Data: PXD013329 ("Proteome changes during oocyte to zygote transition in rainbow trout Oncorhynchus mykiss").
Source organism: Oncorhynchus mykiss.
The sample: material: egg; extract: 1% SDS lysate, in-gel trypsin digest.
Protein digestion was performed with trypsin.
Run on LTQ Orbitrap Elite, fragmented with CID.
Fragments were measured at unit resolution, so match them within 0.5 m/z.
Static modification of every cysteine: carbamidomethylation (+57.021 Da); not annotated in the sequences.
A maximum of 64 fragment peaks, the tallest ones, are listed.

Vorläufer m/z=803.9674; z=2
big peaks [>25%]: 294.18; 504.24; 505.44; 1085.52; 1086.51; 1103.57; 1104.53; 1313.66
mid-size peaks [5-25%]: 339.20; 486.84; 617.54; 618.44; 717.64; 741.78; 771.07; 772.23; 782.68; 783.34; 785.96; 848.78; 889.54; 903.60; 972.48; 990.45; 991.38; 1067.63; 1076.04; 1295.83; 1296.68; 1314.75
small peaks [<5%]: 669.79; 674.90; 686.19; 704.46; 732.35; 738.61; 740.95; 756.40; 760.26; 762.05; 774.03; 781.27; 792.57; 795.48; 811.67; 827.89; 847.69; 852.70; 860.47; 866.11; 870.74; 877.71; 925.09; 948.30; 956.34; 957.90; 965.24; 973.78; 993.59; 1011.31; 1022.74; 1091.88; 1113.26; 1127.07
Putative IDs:
1) LTSALAAQFSIPIKF [possible, 40%]
Neutral mass: 1605.920 Da
Identified fragments: 294.18 is y2; 504.24 is y4; 704.46 is y6; 756.40 is b8; 903.60 is b9; 990.45 is b10; 1103.57 is b11; 1313.66 is b13; 972.48 is b10-H2O; 1085.52 is b11-H2O; 1295.83 is b13-H2O; 617.54 is y5 or y11^2+; 505.44 is y4 M+1; 991.38 is b10 M+1; 1104.53 is b11 M+1; 1314.75 is b13 M+1